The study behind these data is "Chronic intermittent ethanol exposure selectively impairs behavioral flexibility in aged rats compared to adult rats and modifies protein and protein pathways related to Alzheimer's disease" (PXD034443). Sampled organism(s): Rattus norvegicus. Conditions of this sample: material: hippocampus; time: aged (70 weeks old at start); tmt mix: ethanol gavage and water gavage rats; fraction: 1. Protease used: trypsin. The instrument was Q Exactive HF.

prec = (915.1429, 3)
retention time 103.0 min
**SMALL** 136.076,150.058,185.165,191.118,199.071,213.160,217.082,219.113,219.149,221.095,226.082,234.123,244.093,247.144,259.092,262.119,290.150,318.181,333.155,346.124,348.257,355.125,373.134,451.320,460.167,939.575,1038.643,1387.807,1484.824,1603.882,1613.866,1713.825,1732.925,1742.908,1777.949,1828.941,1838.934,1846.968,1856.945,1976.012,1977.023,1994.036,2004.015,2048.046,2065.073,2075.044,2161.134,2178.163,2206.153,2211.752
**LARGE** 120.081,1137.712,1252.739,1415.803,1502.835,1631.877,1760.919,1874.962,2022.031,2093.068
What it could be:
- [TMTpro]-SK[TMTpro]DVVDYSEENFAIVFAAM	confident, 99%
Modified residues: a TMTpro tag on the N-terminus and a TMTpro tag on K2; Molecular formula: C112[13C]14H193N23[15N]4O38S; Calculated mass: 2742.4072 Da; Mass error: -0.1 ppm; Cleavages seen: 14 of 18; From protein: V-type proton ATPase subunit B, brain isoform (Atp6v1b2, P62815); Location: 216-234; Organism: Rattus norvegicus; Observed mass: 2742.407 Da; Peptide ends: one end was not made by the enzyme; Order not shown by the fragments: S1-D3, V15-A17
Annotated peaks: 120.081 -> immonium F, 136.076 -> immonium Y, 150.058 -> y1, 185.165 -> internal IV-CO, 191.118 -> internal FA-CO, 199.071 -> internal SE-H2O, 213.160 -> internal IV, 217.082 -> internal SE, 219.113 -> internal FA, 219.149 -> internal VF-CO, 221.095 -> y2, 226.082 -> internal EN-H2O, 234.123 -> internal NF-CO, 244.093 -> internal EN, 247.144 -> internal VF, 259.092 -> internal EE, 262.119 -> internal NF, 290.150 -> internal FAA, 318.181 -> internal VFA, 333.155 -> internal NFA, 346.124 -> internal SEE, 355.125 -> internal EEN-H2O, 373.134 -> internal EEN, 460.167 -> internal SEEN, 939.575 -> b3, 1038.643 -> b4, 1137.712 -> b5, 1252.739 -> b6, 1387.807 -> a7, 1415.803 -> b7, 1484.824 -> b8-H2O, 1502.835 -> b8, 1603.882 -> a9, 1613.866 -> b9-H2O, 1631.877 -> b9, 1732.925 -> a10, 1742.908 -> b10-H2O, 1760.919 -> b10, 1846.968 -> a11, 1856.945 -> b11-H2O, 1874.962 -> b11, 1994.036 -> a12, 2004.015 -> b12-H2O, 2022.031 -> b12, 2065.073 -> a13, 2075.044 -> b13-H2O, 2093.068 -> b13, 2178.163 -> a14, 2206.153 -> b14